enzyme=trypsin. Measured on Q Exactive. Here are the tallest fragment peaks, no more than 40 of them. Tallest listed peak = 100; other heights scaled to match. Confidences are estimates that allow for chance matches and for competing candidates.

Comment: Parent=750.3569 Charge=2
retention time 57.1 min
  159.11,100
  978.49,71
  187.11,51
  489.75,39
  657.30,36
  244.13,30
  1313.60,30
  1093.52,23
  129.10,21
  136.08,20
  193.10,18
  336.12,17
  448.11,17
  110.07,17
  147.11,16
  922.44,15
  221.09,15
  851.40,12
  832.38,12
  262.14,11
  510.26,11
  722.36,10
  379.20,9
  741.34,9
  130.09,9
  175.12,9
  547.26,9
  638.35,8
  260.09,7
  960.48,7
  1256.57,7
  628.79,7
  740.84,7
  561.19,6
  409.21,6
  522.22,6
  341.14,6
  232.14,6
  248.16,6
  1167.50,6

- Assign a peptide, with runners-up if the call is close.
  SVGYDPNEKTFDK (confidence 0.99)

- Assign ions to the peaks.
  159.11 = a2 | 978.49 = y8 | 187.11 = b2 | 489.75 = y8^2+ | 657.30 = y11^2+ | 244.13 = b3 | 1313.60 = y11 | 1093.52 = y9 | 129.10 = y1-H2O | 136.08 = immonium Y | 193.10 = int(GY-CO) | 336.12 = int(GYD) | 147.11 = y1 | 221.09 = int(GY) | 262.14 = y2 | 510.26 = y4 | 130.09 = y1-NH3 | 547.26 = y9^2+ | 638.35 = y5 | 960.48 = y8-H2O | 1256.57 = y10 | 409.21 = y3 | 522.22 = b5

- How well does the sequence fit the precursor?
  Calculated m/z 750.3543 implies an error of +3.5 ppm.